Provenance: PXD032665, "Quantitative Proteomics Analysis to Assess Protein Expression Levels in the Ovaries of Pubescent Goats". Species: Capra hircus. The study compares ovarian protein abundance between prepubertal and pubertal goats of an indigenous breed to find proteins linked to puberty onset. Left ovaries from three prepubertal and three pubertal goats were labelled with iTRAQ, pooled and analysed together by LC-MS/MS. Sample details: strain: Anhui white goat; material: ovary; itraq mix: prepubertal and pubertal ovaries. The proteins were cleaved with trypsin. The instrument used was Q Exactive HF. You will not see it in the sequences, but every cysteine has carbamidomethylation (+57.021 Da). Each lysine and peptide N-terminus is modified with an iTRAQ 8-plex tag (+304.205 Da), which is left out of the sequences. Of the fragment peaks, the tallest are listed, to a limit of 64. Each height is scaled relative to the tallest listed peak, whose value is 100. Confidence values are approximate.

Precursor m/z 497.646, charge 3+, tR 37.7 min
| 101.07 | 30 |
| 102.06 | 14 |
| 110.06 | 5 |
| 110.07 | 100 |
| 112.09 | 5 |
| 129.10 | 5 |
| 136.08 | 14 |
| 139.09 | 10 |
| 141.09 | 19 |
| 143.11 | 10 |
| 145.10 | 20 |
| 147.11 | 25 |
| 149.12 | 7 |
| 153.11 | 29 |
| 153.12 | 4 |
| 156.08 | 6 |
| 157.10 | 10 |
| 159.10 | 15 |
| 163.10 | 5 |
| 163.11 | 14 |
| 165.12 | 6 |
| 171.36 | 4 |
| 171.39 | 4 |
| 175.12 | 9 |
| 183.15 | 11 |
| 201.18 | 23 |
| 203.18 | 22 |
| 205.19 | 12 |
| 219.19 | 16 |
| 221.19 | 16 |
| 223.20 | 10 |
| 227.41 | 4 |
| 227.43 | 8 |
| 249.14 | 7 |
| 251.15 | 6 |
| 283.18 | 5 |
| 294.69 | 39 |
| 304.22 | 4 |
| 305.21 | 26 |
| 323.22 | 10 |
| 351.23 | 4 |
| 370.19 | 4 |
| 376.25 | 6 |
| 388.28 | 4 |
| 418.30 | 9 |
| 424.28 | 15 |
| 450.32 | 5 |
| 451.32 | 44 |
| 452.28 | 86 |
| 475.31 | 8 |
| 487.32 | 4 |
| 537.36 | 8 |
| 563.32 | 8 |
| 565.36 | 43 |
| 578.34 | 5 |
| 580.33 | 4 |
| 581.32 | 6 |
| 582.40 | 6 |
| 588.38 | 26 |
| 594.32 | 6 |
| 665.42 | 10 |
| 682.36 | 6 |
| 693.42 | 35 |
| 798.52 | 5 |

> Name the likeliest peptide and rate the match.
FLQPIHK, 98%

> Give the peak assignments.
101.07 imm Q; 110.07 imm H; 251.15 int. IH; 294.69 y2^2+; 351.23 y3^2+; 424.28 a1; 451.32 y1; 452.28 b1; 537.36 a2; 565.36 b2; 588.38 y2; 693.42 b3; 798.52 y4

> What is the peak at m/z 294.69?
The peak at m/z 294.69 is the ion y2^2+, which here means the last 2 residues (HK), charge 2+.

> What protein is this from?
Protein transport protein SEC23 (SEC23B, A0A452EVK5), residues 231 to 237; the same sequence is also encoded elsewhere (other genes: 4).

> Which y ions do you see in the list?
y1, y2, y3 and y4.